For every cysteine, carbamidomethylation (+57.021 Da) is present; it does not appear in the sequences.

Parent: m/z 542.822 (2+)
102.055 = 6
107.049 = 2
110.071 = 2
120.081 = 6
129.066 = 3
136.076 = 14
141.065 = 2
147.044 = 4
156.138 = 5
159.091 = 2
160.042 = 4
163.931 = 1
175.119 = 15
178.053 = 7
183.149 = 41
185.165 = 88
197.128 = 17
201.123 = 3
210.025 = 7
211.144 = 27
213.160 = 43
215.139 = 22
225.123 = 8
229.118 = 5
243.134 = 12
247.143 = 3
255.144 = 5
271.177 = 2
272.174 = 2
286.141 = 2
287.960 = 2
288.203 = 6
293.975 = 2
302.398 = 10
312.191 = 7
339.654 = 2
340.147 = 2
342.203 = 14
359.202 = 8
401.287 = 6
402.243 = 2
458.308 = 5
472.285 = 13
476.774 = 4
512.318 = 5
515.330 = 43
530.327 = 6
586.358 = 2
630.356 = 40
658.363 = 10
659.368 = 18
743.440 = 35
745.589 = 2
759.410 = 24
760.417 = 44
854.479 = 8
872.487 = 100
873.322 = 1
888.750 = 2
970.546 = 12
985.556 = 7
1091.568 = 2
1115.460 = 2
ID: VLELDGGLRL (secure, 99%)
Chemical formula: C48H85N13O15 | Theoretical neutral mass: 1083.6288 Da | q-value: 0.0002
Ions assigned: imm E at 102.055, a2 at 185.165, int(LD-CO) at 201.123, b2 at 213.160, int(LE-CO) at 215.139, int(LE-H2O) at 225.123, int(LD) at 229.118, int(LE) at 243.134, y2-NH3 at 271.177, int(LDG) at 286.141, y2 at 288.203, b3 at 342.203, y3 at 401.287, y4 at 458.308, y5 at 515.330, y6 at 630.356, y7 at 743.440, y8-H2O at 854.479, y8 at 872.487

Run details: Enzyme used for proteolysis: trypsin. Source instrument: Orbitrap Fusion. Note that fragments of known charge are reported as if singly charged.